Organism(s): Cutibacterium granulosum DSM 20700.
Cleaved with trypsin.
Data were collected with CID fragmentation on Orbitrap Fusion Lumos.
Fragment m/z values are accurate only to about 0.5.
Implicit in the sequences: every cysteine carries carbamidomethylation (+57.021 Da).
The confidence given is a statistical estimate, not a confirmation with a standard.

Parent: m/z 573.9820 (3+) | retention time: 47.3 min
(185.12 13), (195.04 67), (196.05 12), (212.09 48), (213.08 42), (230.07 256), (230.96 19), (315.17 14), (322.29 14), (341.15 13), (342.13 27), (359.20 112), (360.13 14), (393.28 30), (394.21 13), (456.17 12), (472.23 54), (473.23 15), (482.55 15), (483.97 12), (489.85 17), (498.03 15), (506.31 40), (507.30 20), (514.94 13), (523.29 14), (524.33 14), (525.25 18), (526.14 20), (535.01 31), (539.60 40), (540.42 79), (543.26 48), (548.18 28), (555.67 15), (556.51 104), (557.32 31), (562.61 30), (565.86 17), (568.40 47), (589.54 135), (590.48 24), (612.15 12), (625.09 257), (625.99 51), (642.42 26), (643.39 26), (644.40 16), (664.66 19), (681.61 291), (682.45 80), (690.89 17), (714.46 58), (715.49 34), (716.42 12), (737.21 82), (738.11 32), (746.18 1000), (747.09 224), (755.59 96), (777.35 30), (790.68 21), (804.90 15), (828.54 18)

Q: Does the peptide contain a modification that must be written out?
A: No, none to report.

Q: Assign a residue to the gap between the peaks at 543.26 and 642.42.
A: The step is 99.16; valine (V) has residue mass 99.07 and matches it.

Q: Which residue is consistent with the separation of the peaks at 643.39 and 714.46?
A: It works out to 71.07, which fits alanine (A) (residue mass 71.04).

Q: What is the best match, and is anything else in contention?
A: TQELAVNHLAHLFAR
Confidence in the match: 99%
Competing matches: none

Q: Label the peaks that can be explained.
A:
b2-H2O: 212.09
b2: 230.07
b3-NH3: 342.13
b3: 359.20
b3 M+1: 360.13
y3: 393.28
b4: 472.23
b4 M+1: 473.23
y4: 506.31
b5: 543.26
y10²⁺: 589.54
y11²⁺: 625.09
b6: 642.42
y5: 643.39
y12²⁺: 681.61
y6: 714.46
y6 M+1: 715.49
y13²⁺: 746.18

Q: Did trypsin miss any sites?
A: The peptide contains none.

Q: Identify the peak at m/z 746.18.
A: m/z 746.18 corresponds to y13²⁺, i.e. the last 13 residues (ELAVNHLAHLFAR), charge 2+.

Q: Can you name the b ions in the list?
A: b2, b3, b4, b5 and b6.

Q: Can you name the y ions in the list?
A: y3, y4, y5, y6, y10, y11, y12 and y13.